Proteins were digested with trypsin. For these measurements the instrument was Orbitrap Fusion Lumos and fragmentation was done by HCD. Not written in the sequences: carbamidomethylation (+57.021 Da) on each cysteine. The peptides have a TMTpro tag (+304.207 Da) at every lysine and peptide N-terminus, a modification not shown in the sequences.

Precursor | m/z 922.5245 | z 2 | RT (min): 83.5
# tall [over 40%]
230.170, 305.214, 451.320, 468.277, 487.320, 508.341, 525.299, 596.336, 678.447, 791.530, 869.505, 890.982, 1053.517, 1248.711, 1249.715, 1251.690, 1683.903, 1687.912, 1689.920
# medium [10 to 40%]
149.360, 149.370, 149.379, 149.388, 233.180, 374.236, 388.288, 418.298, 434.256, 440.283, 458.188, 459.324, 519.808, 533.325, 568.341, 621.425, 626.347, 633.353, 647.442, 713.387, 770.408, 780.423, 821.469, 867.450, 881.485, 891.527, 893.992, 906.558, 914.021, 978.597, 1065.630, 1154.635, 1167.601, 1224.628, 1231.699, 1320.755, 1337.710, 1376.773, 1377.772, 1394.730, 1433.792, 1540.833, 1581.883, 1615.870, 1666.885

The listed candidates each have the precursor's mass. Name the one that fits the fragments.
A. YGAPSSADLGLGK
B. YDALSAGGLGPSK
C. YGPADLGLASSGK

Choose A, YGAPSSADLGLGK.

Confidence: 99%
Peak identities: y1 +K at 451.320; y2 +G at 508.341; y3 +L at 621.425; y4 +G at 678.447; y5 +L at 791.530; y6 +D at 906.558; y10 at 1248.711; y12 +GA at 1376.773; b1 +Y at 468.277; b2 +G at 525.299; b3 +A at 596.336; b5 +PS at 780.423; b6 +S at 867.450; b8 +AD at 1053.517; a1 at 440.283; a3 at 568.341; int PSSAD at 458.188; cleaved tag at 305.214; y12 iso1 at 1377.772